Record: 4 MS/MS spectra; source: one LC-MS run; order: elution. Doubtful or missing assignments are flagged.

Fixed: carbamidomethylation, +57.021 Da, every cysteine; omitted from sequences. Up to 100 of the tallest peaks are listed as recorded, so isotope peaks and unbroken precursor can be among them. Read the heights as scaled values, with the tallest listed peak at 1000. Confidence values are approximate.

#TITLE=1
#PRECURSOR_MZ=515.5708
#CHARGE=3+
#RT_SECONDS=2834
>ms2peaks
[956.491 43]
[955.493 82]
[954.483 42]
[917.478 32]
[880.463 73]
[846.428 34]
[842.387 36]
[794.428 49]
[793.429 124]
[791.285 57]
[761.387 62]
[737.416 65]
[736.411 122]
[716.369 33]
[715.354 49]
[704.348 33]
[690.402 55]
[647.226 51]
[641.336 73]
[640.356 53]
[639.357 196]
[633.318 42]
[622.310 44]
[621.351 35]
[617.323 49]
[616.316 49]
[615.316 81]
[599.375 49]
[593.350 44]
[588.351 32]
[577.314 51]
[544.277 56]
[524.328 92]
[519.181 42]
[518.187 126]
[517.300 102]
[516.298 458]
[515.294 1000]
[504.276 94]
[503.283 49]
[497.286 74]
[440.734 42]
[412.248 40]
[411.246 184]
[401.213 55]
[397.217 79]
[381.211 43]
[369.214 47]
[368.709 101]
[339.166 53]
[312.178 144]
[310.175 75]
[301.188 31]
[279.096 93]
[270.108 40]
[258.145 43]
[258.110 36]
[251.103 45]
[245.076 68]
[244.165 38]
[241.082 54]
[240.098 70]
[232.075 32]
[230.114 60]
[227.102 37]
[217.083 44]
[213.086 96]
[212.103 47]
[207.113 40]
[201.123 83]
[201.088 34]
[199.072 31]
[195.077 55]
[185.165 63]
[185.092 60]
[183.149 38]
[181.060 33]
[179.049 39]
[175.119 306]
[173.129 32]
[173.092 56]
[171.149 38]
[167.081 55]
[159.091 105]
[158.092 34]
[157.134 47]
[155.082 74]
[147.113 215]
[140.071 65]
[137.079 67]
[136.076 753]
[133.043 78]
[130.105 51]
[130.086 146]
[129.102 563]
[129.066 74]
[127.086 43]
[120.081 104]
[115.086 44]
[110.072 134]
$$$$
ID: QEYDESGPS[+27.9949]IVHR
Reliability: 0.90
Assignments:
110.072 → immonium H
136.076 → immonium Y
137.079 → immonium Y 13C
158.092 → y1-NH3
175.119 → y1
230.114 → a2
240.098 → b2-H2O
241.082 → b2-NH3
258.110 → b2
270.108 → int. GPS[+27.9949]
312.178 → y2
368.709 → y6 2+
369.214 → y6 2+ 13C
397.217 → y7 2+
411.246 → y3
412.248 → y3 13C
440.734 → y8 2+
518.187 → b4-H2O
524.328 → y4
621.351 → y5-H2O
639.357 → y5
640.356 → y5 13C
647.226 → b5-H2O
736.411 → y6
737.416 → y6 13C
791.285 → b7-H2O
793.429 → y7
794.428 → y7 13C
880.463 → y8

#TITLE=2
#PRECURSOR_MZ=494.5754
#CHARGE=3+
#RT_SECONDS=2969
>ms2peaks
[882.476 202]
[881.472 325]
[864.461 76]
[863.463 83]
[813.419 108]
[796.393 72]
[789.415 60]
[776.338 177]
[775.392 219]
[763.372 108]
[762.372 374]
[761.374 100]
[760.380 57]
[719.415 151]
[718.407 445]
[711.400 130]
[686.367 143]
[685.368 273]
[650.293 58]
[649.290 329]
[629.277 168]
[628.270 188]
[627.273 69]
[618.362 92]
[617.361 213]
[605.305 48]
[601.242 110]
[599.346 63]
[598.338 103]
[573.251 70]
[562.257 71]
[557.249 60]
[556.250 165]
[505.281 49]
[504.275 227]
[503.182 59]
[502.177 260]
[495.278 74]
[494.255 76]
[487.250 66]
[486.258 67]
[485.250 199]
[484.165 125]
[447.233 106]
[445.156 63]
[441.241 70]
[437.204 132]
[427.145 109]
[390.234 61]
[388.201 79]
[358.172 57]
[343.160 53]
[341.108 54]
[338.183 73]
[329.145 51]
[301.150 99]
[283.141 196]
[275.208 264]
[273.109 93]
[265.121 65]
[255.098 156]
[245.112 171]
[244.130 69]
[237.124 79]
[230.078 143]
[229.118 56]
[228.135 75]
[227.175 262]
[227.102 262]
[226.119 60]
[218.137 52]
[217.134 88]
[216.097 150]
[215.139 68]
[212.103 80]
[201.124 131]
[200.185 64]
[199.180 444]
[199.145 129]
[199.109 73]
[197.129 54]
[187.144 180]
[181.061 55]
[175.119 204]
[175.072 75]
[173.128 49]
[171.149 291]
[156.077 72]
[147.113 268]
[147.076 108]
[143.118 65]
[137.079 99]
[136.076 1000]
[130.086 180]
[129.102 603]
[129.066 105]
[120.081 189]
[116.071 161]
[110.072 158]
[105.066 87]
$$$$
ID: [+42.0106]-TEGDGVYTLNDKK
Reliability: 0.90
Assignments:
116.071 → a1
129.102 → y1-H2O
130.086 → y1-NH3
136.076 → immonium Y
137.079 → immonium Y 13C
147.113 → y1
230.078 → int. GDG
244.130 → y4-NH3 2+
245.112 → a2
255.098 → b2-H2O
273.109 → b2
275.208 → y2
329.145 → int. GDGV
343.160 → int. LND
358.172 → int. NDK
390.234 → y3
427.145 → b4-H2O
441.241 → y7 2+
445.156 → b4
484.165 → b5-H2O
487.250 → y4-NH3
502.177 → b5
503.182 → b5 13C
504.275 → y4
505.281 → y4 13C
573.251 → a6
601.242 → b6
605.305 → y11 2+
617.361 → y5
618.362 → y5 13C
718.407 → y6
719.415 → y6 13C
863.463 → y7-H2O
864.461 → y7-H2O 13C
881.472 → y7
882.476 → y7 13C

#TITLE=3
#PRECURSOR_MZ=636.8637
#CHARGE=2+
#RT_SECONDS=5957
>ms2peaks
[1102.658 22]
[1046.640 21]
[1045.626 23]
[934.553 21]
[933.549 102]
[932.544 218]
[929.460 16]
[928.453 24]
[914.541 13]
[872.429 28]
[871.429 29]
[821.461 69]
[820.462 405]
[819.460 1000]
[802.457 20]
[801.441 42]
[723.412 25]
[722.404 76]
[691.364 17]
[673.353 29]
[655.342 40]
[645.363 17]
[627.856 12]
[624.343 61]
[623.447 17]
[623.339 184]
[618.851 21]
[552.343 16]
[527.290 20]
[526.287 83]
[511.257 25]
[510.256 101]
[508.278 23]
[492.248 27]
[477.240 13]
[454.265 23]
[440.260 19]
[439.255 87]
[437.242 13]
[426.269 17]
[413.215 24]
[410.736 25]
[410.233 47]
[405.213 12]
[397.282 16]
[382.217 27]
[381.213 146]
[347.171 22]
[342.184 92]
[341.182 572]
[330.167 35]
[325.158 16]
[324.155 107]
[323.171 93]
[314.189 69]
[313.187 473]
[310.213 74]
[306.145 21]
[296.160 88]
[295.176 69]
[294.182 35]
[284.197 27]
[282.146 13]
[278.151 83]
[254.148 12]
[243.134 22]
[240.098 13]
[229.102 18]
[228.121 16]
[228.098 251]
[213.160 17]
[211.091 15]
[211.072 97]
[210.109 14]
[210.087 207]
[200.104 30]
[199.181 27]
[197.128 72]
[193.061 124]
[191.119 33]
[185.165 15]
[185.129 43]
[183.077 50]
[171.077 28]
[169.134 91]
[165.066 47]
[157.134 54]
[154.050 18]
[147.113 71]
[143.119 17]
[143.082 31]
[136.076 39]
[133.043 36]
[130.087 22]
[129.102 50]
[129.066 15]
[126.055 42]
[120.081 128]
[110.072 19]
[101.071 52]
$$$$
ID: [+42.0106]-QGLLPVLESFK
Reliability: 0.80
Not ruled out: another sequence or form, 0.20
Assignments:
101.071 → immonium Q
120.081 → immonium F
129.102 → y1-H2O
130.087 → y1-NH3
143.082 → a1
147.113 → y1
169.134 → int. PV-CO
171.077 → b1
185.165 → int. VL-CO
197.128 → int. PV
200.104 → a2
210.087 → b2-H2O
211.072 → b2-NH3
211.091 → b2-H2O 13C
213.160 → int. VL
228.098 → b2
229.102 → b2 13C
243.134 → int. LE
284.197 → int. GLL
294.182 → y2
310.213 → int. LPV
313.187 → a3
314.189 → a3 13C
323.171 → b3-H2O
324.155 → b3-NH3
325.158 → b3-NH3 13C
330.167 → int. LES
341.182 → b3
342.184 → b3 13C
381.213 → y3
382.217 → y3 13C
410.233 → y7 2+
410.736 → y7 2+ 13C
426.269 → a4
437.242 → b4-NH3
439.255 → int. PVLE
440.260 → int. PVLE 13C
454.265 → b4
492.248 → y4-H2O
510.256 → y4
511.257 → y4 13C
526.287 → int. PVLES
527.290 → int. PVLES 13C
623.339 → y5
624.343 → y5 13C
627.856 → prec-H2O 2+
673.353 → int. PVLESF
722.404 → y6
723.412 → y6 13C
819.460 → y7
820.462 → y7 13C
821.461 → y7 13C2
914.541 → y8-H2O
932.544 → y8
933.549 → y8 13C
934.553 → y8 13C2
1045.626 → y9
1102.658 → y10

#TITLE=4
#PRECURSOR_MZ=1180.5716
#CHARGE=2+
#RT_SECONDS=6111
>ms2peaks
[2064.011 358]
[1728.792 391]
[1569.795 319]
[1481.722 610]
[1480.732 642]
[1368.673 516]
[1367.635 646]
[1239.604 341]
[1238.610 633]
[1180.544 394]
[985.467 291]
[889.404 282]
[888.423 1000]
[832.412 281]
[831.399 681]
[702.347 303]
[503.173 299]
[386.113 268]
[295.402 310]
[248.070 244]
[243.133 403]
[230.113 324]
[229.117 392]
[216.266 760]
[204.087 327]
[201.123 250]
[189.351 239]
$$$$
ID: [+26.0157]-RLDYQEGPPGVEISCWSVEL
Reliability: 0.35
Not ruled out: another sequence or form, 0.65
Assignments:
201.123 → int. IS
229.117 → int. LD
243.133 → y2-H2O
248.070 → int. SC
702.347 → b5
831.399 → b6
888.423 → b7
985.467 → b8
1238.610 → b11
1239.604 → b11 13C
1367.635 → b12
1480.732 → b13

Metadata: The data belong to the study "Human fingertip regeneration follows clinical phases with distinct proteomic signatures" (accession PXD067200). Sample species: Homo sapiens. Recorded for this sample: material: wound fluid; clinical group: fingertip amputation wound; treatment: silicone finger cap. Proteolytic enzyme: trypsin. Instrument used: Q Exactive HF.